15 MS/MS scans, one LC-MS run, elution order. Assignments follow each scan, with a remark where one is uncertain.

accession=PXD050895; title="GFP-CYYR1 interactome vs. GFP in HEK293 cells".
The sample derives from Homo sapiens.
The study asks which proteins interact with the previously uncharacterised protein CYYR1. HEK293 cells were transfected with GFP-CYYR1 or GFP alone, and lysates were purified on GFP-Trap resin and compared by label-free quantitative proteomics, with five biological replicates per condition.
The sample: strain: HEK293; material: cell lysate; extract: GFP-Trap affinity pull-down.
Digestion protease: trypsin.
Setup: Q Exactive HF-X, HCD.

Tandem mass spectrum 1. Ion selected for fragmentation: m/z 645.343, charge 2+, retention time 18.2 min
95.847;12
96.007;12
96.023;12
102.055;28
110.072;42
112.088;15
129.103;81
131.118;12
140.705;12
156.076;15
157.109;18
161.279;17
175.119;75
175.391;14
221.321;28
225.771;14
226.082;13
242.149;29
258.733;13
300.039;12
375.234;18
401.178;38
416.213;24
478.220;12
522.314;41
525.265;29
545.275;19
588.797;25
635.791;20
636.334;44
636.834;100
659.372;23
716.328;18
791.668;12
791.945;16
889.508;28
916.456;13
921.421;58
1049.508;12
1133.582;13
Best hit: REDAVSKEVTR
Match confidence: highly likely
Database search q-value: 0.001
Fragment assignments:
95.847;12 [?]
96.007;12 [?]
96.023;12 [?]
102.055;28 [E immonium]
110.072;42 [?]
112.088;15 [R-NH3 immonium]
129.103;81 [?]
131.118;12 [?]
140.705;12 [?]
156.076;15 [?]
157.109;18 [y1-H2O]
161.279;17 [?]
175.119;75 [y1]
175.391;14 [?]
221.321;28 [?]
225.771;14 [?]
226.082;13 [?]
242.149;29 [?]
258.733;13 [?]
300.039;12 [?]
375.234;18 [y3]
401.178;38 [b3]
416.213;24 [?]
478.220;12 [?]
522.314;41 [?]
525.265;29 [?]
545.275;19 [?]
588.797;25 [?]
635.791;20 [?]
636.334;44 [precursor-H2O^2+]
636.834;100 [precursor-NH3^2+]
659.372;23 [?]
716.328;18 [?]
791.668;12 [?]
791.945;16 [?]
889.508;28 [y8]
916.456;13 [?]
921.421;58 [?]
1049.508;12 [?]
1133.582;13 [y10]

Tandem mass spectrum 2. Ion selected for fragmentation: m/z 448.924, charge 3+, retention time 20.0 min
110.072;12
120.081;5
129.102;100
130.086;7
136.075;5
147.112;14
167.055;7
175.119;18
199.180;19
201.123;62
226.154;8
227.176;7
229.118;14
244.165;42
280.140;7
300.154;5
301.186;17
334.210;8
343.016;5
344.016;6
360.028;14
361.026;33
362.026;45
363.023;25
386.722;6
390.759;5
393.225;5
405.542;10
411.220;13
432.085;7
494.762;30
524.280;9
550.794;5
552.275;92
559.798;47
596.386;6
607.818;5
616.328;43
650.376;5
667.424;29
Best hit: LLATEKEASARR
Match confidence: more likely than not
Fragment assignments:
110.072;12 [?]
120.081;5 [?]
129.102;100 [?]
130.086;7 [?]
136.075;5 [?]
147.112;14 [?]
167.055;7 [?]
175.119;18 [y1]
199.180;19 [a2]
201.123;62 [?]
226.154;8 [?]
227.176;7 [b2]
229.118;14 [?]
244.165;42 [?]
280.140;7 [?]
300.154;5 [?]
301.186;17 [?]
334.210;8 [?]
343.016;5 [?]
344.016;6 [?]
360.028;14 [?]
361.026;33 [?]
362.026;45 [?]
363.023;25 [?]
386.722;6 [?]
390.759;5 [?]
393.225;5 [b7^2+]
405.542;10 [?]
411.220;13 [?]
432.085;7 [?]
494.762;30 [?]
524.280;9 [y9^2+]
550.794;5 [y10-H2O^2+]
552.275;92 [?]
559.798;47 [y10^2+]
596.386;6 [?]
607.818;5 [?]
616.328;43 [?]
650.376;5 [?]
667.424;29 [?]

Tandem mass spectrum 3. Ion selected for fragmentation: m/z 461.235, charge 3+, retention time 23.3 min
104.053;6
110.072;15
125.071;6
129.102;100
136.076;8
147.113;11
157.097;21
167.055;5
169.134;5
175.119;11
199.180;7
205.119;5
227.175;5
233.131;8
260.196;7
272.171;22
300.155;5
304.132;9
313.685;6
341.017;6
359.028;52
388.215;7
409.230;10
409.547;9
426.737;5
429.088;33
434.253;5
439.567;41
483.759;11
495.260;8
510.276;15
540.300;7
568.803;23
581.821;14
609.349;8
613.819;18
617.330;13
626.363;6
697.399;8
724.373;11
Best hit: GGSVPPQHHPSGPK
Match confidence: less likely
Fragment assignments:
104.053;6 [?]
110.072;15 [H immonium]
125.071;6 [?]
129.102;100 [y1-H2O]
136.076;8 [?]
147.113;11 [y1]
157.097;21 [?]
167.055;5 [?]
169.134;5 [?]
175.119;11 [?]
199.180;7 [?]
205.119;5 [?]
227.175;5 [?]
233.131;8 [?]
260.196;7 [?]
272.171;22 [?]
300.155;5 [?]
304.132;9 [?]
313.685;6 [?]
341.017;6 [?]
359.028;52 [?]
388.215;7 [y4]
409.230;10 [?]
409.547;9 [?]
426.737;5 [?]
429.088;33 [?]
434.253;5 [?]
439.567;41 [?]
483.759;11 [?]
495.260;8 [b6]
510.276;15 [?]
540.300;7 [?]
568.803;23 [?]
581.821;14 [?]
609.349;8 [?]
613.819;18 [?]
617.330;13 [?]
626.363;6 [?]
697.399;8 [?]
724.373;11 [?]

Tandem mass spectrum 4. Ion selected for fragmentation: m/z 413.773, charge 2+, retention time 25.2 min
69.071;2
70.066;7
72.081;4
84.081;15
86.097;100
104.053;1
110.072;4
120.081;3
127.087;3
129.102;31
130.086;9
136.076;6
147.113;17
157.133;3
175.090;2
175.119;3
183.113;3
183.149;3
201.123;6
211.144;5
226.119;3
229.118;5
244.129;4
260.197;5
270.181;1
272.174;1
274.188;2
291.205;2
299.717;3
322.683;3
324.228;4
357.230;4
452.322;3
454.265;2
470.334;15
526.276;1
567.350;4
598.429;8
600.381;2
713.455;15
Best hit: IDKPILK
Match confidence: highly likely
Fragment assignments:
69.071;2 [?]
70.066;7 [P immonium]
72.081;4 [?]
84.081;15 [K-NH3 immonium]
86.097;100 [L/I immonium]
104.053;1 [?]
110.072;4 [?]
120.081;3 [?]
127.087;3 [?]
129.102;31 [y1-H2O]
130.086;9 [y1-NH3]
136.076;6 [?]
147.113;17 [y1]
157.133;3 [?]
175.090;2 [?]
175.119;3 [?]
183.113;3 [?]
183.149;3 [internal PI-CO]
201.123;6 [a2]
211.144;5 [internal PI]
226.119;3 [?]
229.118;5 [b2]
244.129;4 [internal DK]
260.197;5 [y2]
270.181;1 [?]
272.174;1 [?]
274.188;2 [?]
291.205;2 [y5-NH3^2+]
299.717;3 [y5^2+]
322.683;3 [?]
324.228;4 [internal PIL]
357.230;4 [y6^2+]
452.322;3 [y4-H2O]
454.265;2 [b4]
470.334;15 [y4]
526.276;1 [?]
567.350;4 [b5]
598.429;8 [y5]
600.381;2 [?]
713.455;15 [y6]

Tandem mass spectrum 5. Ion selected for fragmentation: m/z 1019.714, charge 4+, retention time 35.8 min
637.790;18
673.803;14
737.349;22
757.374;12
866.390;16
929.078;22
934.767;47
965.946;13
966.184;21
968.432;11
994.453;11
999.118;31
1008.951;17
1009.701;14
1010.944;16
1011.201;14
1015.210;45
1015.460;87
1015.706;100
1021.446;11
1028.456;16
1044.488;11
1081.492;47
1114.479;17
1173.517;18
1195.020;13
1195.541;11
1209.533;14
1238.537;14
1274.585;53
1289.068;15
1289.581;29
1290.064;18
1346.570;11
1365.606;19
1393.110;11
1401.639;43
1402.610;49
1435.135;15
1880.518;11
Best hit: TDRVGVEASEETPQTSSSSARPGTPSDHQSQEASQFER
Match confidence: highly likely
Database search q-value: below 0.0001
Fragment assignments:
637.790;18 [b12^2+]
673.803;14 [y11^2+]
737.349;22 [y6]
757.374;12 [b7]
866.390;16 [y7]
929.078;22 [?]
934.767;47 [y26^3+]
965.946;13 [b19-H2O^2+]
966.184;21 [?]
968.432;11 [y27^3+]
994.453;11 [y8]
999.118;31 [b29^3+]
1008.951;17 [?]
1009.701;14 [?]
1010.944;16 [?]
1011.201;14 [?]
1015.210;45 [precursor-H2O^4+]
1015.460;87 [precursor-NH3^4+]
1015.706;100 [precursor-NH3^4+ 13C]
1021.446;11 [?]
1028.456;16 [?]
1044.488;11 [b10]
1081.492;47 [y9]
1114.479;17 [?]
1173.517;18 [b11]
1195.020;13 [y22^2+]
1195.541;11 [?]
1209.533;14 [y10]
1238.537;14 [y23^2+]
1274.585;53 [b12]
1289.068;15 [y24^2+]
1289.581;29 [?]
1290.064;18 [?]
1346.570;11 [y11]
1365.606;19 [b27^2+]
1393.110;11 [y26-NH3^2+]
1401.639;43 [y26^2+]
1402.610;49 [?]
1435.135;15 [?]
1880.518;11 [?]

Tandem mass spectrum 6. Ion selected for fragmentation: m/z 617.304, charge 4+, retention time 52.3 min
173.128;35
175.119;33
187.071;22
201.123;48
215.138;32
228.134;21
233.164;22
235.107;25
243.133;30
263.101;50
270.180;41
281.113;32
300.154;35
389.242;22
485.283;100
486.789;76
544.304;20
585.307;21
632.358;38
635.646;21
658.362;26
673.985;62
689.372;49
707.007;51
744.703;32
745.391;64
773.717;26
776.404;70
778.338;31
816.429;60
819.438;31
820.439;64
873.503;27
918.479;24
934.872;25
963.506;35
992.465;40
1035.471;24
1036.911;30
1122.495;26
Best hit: none found

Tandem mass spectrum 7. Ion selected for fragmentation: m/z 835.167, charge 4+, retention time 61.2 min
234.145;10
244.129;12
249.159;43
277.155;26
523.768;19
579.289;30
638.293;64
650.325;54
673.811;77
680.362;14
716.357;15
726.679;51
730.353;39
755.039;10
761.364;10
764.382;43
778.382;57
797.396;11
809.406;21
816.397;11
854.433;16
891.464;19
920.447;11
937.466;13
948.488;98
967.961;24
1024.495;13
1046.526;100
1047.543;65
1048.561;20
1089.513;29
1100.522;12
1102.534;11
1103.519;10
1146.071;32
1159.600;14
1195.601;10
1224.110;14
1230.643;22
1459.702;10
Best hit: KDPQGLGLHFYKHGEPEEDIVGLQAFQER
Match confidence: highly likely
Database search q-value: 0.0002
Fragment assignments:
234.145;10 [?]
244.129;12 [b2]
249.159;43 [?]
277.155;26 [?]
523.768;19 [?]
579.289;30 [y4]
638.293;64 [?]
650.325;54 [y5]
673.811;77 [?]
680.362;14 [?]
716.357;15 [?]
726.679;51 [b19^3+]
730.353;39 [?]
755.039;10 [?]
761.364;10 [y6-NH3]
764.382;43 [b20^3+]
778.382;57 [y6]
797.396;11 [b21^3+]
809.406;21 [?]
816.397;11 [b22^3+]
854.433;16 [b15^2+]
891.464;19 [y7]
920.447;11 [?]
937.466;13 [?]
948.488;98 [y8]
967.961;24 [?]
1024.495;13 [?]
1046.526;100 [?]
1047.543;65 [y9]
1048.561;20 [?]
1089.513;29 [b19^2+]
1100.522;12 [?]
1102.534;11 [?]
1103.519;10 [?]
1146.071;32 [b20^2+]
1159.600;14 [?]
1195.601;10 [b21^2+]
1224.110;14 [b22^2+]
1230.643;22 [?]
1459.702;10 [?]

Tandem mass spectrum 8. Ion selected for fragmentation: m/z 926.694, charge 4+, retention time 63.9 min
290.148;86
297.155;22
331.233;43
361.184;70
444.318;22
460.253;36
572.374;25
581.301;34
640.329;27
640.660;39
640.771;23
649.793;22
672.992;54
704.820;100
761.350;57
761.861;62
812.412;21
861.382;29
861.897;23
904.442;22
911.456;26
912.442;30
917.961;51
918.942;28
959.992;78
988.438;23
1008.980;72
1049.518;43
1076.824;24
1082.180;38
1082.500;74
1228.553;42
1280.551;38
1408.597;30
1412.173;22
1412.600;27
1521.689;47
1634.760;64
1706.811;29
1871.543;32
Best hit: unassigned

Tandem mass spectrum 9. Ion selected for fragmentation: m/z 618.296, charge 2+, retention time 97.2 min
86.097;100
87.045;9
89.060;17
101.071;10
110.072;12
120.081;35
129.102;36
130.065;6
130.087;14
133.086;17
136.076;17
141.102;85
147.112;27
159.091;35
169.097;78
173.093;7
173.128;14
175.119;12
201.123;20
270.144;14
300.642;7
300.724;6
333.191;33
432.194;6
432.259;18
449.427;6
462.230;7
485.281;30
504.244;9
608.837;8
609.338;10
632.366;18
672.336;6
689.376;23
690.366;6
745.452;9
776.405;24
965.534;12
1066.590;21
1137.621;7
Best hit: unassigned

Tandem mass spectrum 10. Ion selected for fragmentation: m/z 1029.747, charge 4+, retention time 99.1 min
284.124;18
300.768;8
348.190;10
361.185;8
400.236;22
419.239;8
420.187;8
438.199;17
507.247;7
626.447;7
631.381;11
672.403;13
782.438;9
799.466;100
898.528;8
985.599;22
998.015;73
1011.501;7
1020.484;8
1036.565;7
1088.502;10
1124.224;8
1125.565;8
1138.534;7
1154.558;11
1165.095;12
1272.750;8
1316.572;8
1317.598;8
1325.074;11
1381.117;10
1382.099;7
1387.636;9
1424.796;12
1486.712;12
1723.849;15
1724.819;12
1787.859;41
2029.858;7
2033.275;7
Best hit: NFVENFCAITGQSLNHVLCNQDSDLPEGATVPALGLSNK
Match confidence: about even
Fragment assignments:
284.124;18 [internal PEG]
300.768;8 [?]
348.190;10 [y3]
361.185;8 [b3]
400.236;22 [y8^2+]
419.239;8 [?]
420.187;8 [?]
438.199;17 [?]
507.247;7 [?]
626.447;7 [?]
631.381;11 [y6]
672.403;13 [?]
782.438;9 [y8-NH3]
799.466;100 [y8]
898.528;8 [y9]
985.599;22 [?]
998.015;73 [?]
1011.501;7 [?]
1020.484;8 [?]
1036.565;7 [?]
1088.502;10 [?]
1124.224;8 [?]
1125.565;8 [?]
1138.534;7 [?]
1154.558;11 [?]
1165.095;12 [?]
1272.750;8 [?]
1316.572;8 [b24-H2O^2+]
1317.598;8 [?]
1325.074;11 [?]
1381.117;10 [?]
1382.099;7 [?]
1387.636;9 [?]
1424.796;12 [?]
1486.712;12 [?]
1723.849;15 [?]
1724.819;12 [?]
1787.859;41 [?]
2029.858;7 [?]
2033.275;7 [?]
Another precursor seems to contribute: VLVDMSRVQDDEVGDGTTSVTVLAAELLR (3+), giving y6 672.403, y9 985.599, y12 1272.750, b13 1486.712

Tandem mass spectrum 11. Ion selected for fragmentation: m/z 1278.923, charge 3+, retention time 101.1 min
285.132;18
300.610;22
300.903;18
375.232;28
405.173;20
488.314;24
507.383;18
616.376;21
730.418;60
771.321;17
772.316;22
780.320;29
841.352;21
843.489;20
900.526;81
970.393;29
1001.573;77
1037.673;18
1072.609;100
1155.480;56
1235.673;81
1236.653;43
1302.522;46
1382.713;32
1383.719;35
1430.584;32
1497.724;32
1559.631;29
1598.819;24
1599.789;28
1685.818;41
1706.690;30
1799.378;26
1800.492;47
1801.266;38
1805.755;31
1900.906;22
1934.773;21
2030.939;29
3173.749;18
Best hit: FHNQQDAENAFQEFVESQSTDFYATGINQLISR
Match confidence: almost certain
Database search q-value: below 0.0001
Fragment assignments:
285.132;18 [b2]
300.610;22 [?]
300.903;18 [?]
375.232;28 [y3]
405.173;20 [internal FQE]
488.314;24 [y4]
507.383;18 [?]
616.376;21 [y5]
730.418;60 [y6]
771.321;17 [b13-H2O^2+]
772.316;22 [?]
780.320;29 [b13^2+]
841.352;21 [b7]
843.489;20 [y7]
900.526;81 [y8]
970.393;29 [b8]
1001.573;77 [y9]
1037.673;18 [?]
1072.609;100 [y10]
1155.480;56 [b10]
1235.673;81 [y11]
1236.653;43 [?]
1302.522;46 [b11]
1382.713;32 [y12]
1383.719;35 [y12 13C]
1430.584;32 [b12]
1497.724;32 [y26^2+]
1559.631;29 [b13]
1598.819;24 [y14]
1599.789;28 [?]
1685.818;41 [y15]
1706.690;30 [b14]
1799.378;26 [?]
1800.492;47 [?]
1801.266;38 [?]
1805.755;31 [b15]
1900.906;22 [y17]
1934.773;21 [?]
2030.939;29 [?]
3173.749;18 [?]

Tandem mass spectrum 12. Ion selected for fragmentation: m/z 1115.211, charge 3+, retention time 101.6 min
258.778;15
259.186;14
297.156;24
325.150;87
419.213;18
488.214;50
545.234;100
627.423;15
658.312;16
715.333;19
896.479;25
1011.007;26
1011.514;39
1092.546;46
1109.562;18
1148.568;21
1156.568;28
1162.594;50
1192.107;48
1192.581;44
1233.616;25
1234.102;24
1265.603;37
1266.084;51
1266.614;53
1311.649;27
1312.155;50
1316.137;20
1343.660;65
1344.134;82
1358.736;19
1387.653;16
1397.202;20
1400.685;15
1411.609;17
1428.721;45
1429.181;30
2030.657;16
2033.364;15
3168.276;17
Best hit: (pyro)-QAAAYGLGVM(ox)AQYGGDNYRPFCTEALPLLVR
Match confidence: highly likely
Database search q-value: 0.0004
Fragment assignments:
258.778;15 [?]
259.186;14 [?]
297.156;24 [a4]
325.150;87 [b4]
419.213;18 [?]
488.214;50 [b5]
545.234;100 [b6]
627.423;15 [?]
658.312;16 [b7]
715.333;19 [b8]
896.479;25 [y15^2+]
1011.007;26 [y18^2+]
1011.514;39 [y18^2+ 13C]
1092.546;46 [y19^2+]
1109.562;18 [?]
1148.568;21 [?]
1156.568;28 [y20^2+]
1162.594;50 [?]
1192.107;48 [y21^2+]
1192.581;44 [?]
1233.616;25 [y22-CH4SO^2+]
1234.102;24 [?]
1265.603;37 [y22^2+]
1266.084;51 [?]
1266.614;53 [?]
1311.649;27 [y24-CH4SO^2+]
1312.155;50 [y24-CH4SO^2+ 13C]
1316.137;20 [?]
1343.660;65 [y24^2+]
1344.134;82 [?]
1358.736;19 [y12]
1387.653;16 [?]
1397.202;20 [?]
1400.685;15 [?]
1411.609;17 [?]
1428.721;45 [y26^2+]
1429.181;30 [?]
2030.657;16 [?]
2033.364;15 [?]
3168.276;17 [?]

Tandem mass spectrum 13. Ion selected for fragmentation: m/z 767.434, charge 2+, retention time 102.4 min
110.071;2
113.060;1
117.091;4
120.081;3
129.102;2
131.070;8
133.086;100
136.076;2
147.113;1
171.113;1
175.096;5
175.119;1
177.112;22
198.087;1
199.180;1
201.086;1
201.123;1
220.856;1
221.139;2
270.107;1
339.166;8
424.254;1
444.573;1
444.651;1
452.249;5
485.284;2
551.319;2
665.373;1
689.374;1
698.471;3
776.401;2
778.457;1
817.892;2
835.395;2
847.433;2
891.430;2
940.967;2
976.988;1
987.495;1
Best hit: KQKLLEENVSAFK
Match confidence: more likely than not
Fragment assignments:
110.071;2 [?]
113.060;1 [?]
117.091;4 [?]
120.081;3 [F immonium]
129.102;2 [y1-H2O]
131.070;8 [?]
133.086;100 [?]
136.076;2 [?]
147.113;1 [y1]
171.113;1 [?]
175.096;5 [?]
175.119;1 [?]
177.112;22 [?]
198.087;1 [?]
199.180;1 [?]
201.086;1 [?]
201.123;1 [?]
220.856;1 [?]
221.139;2 [?]
270.107;1 [?]
339.166;8 [?]
424.254;1 [?]
444.573;1 [?]
444.651;1 [?]
452.249;5 [y4]
485.284;2 [?]
551.319;2 [y5]
665.373;1 [y6]
689.374;1 [?]
698.471;3 [?]
776.401;2 [y7-H2O]
778.457;1 [?]
817.892;2 [?]
835.395;2 [?]
847.433;2 [?]
891.430;2 [?]
940.967;2 [?]
976.988;1 [?]
987.495;1 [?]

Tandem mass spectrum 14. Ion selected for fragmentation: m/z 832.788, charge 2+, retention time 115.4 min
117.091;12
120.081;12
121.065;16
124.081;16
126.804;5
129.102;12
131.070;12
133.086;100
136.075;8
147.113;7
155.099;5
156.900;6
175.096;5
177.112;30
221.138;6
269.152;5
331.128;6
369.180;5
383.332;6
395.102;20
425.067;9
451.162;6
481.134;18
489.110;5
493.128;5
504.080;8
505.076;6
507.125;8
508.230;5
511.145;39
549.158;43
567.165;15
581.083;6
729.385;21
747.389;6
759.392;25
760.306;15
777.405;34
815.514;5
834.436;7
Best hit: unassigned

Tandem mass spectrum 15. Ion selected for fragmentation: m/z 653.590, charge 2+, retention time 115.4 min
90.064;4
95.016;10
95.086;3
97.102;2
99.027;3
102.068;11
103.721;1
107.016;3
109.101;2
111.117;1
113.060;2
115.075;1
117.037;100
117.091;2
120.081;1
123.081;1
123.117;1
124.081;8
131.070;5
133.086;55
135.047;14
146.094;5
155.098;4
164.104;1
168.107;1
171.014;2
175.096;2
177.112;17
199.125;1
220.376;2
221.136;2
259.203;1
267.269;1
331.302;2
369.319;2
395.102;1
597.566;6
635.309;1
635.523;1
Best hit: no reliable match